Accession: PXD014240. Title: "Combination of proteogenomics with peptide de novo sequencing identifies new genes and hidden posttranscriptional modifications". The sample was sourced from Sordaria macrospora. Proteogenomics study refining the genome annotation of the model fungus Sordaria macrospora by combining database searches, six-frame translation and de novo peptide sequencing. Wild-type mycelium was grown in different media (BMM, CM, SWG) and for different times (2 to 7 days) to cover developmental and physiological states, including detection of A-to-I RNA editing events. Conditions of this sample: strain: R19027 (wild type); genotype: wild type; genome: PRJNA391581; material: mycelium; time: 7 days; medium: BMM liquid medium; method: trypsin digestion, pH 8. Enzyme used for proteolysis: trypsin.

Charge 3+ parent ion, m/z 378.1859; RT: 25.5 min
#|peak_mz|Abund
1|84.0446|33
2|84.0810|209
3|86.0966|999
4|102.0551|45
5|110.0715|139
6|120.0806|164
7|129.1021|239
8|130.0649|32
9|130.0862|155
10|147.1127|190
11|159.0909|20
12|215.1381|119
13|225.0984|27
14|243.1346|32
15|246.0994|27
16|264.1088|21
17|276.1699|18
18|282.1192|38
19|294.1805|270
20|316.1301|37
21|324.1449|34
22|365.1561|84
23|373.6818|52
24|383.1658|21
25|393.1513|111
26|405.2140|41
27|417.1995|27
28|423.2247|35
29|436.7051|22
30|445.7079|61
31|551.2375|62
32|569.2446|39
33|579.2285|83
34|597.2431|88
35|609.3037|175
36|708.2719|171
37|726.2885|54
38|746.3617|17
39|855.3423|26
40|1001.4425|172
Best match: IEGSHWEFK
Assignment confidence: confident, 99%
Other contenders: none in contention
Precursor mass error: +0.8 ppm
Matched intensity: 81%
Bonds covered: 7 of 8
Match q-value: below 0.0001
Taxon: Sordaria macrospora
Stretches of unproven order: I1-E2
Interpreted peaks:
| m/z | ion |
|---|---|
| 84.0446 | Imm-E-18 |
| 84.0810 | Imm-K-17 |
| 86.0966 | Imm-L/I |
| 102.0551 | Imm-E |
| 110.0715 | Imm-H |
| 120.0806 | Imm-F |
| 129.1021 | y1-18 |
| 130.0862 | y1-17 |
| 147.1127 | y1 |
| 159.0909 | Imm-W |
| 215.1381 | a2 |
| 225.0984 | internal SH |
| 243.1346 | b2 |
| 264.1088 | internal GSH-18 |
| 276.1699 | y2-18 |
| 282.1192 | internal GSH |
| 294.1805 | y2 |
| 316.1301 | internal WE |
| 324.1449 | internal HW |
| 373.6818 | y5^2 |
| 405.2140 | y3-18 |
| 417.1995 | y6^2 |
| 423.2247 | y3 |
| 436.7051 | y7-18^2 |
| 445.7079 | y7^2 |
| 609.3037 | y4 |
| 746.3617 | y5 |
| 1001.4425 | y8-18 |